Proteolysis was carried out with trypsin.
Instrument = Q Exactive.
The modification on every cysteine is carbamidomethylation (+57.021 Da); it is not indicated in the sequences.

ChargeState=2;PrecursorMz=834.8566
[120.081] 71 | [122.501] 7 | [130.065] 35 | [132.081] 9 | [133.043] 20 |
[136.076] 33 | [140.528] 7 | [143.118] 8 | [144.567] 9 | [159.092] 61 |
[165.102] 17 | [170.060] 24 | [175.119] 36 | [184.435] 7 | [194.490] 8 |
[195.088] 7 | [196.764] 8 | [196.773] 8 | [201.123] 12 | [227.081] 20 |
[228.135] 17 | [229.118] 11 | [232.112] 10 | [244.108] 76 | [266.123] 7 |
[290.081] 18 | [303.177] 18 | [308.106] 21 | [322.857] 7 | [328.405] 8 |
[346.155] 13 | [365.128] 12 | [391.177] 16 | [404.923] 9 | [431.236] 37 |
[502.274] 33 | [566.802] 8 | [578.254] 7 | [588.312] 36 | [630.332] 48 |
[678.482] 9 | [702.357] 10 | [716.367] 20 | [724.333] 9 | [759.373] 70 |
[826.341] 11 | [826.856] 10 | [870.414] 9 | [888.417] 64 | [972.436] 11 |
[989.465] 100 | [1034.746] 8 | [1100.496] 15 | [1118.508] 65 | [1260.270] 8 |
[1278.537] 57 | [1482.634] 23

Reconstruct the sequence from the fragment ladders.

Precursor m/z = 834.8566, charge = 2+, neutral mass = 1667.699 Da.

y series | from C-terminus | start H2O + H+ (19.018):
y1 175.119: +156.101 = R
y2 303.177: +128.058 = Q
y3 431.236: +128.059 = Q
y4 502.274: +71.038 = A
y5 630.332: +128.058 = Q
y6 759.373: +129.041 = E
y7 888.417: +129.044 = E
y8 989.465: +101.048 = T
y9 1118.508: +129.043 = E
y10 1278.537: +160.029 = C(+57.02)
y12 1482.634: +204.097 = perhaps F + G (order unknown)
Going from the last y ion to the whole peptide (MH+): 186.07 = W

b ions, from the N-terminus, starting at a proton (1.007):
b2 244.108: +243.101 = perhaps D + Q, or E + N, or G + W (order unknown)
b3 391.177: +147.069 = F

Joining the ladders at b 244.108 and y 1482.634: 57.03 = G

Matched peptide: WGFCETEEQAQQR. Calculated mass: 1667.700 Da.

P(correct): 0.99
Ions assigned: 989.465 is y8, 244.108 is b2, 120.081 is immonium F, 759.373 is y6, 1118.508 is y9, 888.417 is y7, 159.092 is immonium W, 1278.537 is y10, 630.332 is y5, 431.236 is y3, 175.119 is y1, 502.274 is y4, 1482.634 is y12, 308.106 is internal-FC, 133.043 is immonium C(cam), 303.177 is y2, 290.081 is internal-CE, 391.177 is b3, 1100.496 is y9-H2O, 365.128 is internal-GFC, 972.436 is y8-NH3, 826.341 is precursor-NH3^2, 870.414 is y7-H2O